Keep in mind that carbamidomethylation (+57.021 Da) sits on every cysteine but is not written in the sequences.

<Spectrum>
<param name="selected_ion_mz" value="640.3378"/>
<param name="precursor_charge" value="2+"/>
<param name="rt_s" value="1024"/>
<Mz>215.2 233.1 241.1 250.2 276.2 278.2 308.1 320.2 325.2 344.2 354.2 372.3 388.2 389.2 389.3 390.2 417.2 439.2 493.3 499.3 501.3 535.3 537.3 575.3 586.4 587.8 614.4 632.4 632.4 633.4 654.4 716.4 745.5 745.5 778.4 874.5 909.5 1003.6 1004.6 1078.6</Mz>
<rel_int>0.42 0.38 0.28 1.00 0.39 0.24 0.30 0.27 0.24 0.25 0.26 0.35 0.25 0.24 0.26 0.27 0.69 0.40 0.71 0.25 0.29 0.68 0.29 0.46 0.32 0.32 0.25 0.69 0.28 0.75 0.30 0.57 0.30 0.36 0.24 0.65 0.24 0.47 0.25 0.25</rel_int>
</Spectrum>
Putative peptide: NYQELFIQPK
Probability: 99%
Mods: none; Precursor error: +0.2 ppm; Explained intensity: 34%; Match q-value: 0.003; Protein's organism: Saccharomyces cerevisiae; Order taken from the database: N1-Y2, F6-I7, Q8-K10
Explained peaks:
250.2 a2
278.2 b2
354.2 y3-H2O
372.3 y3
388.2 b3-H2O
389.3 b3-NH3
535.3 b4
614.4 y5-H2O
632.4 y5
745.5 y6
778.4 b6-NH3
874.5 y7

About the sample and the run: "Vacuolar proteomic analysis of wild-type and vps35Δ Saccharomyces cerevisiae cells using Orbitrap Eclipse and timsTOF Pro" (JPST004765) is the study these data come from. Sample from Saccharomyces cerevisiae. Sample conditions: strain: BY4741; material: isolated vacuoles; genotype: wild type; time: stationary phase. Cleaved with trypsin. Fragment m/z values are accurate only to about 0.5.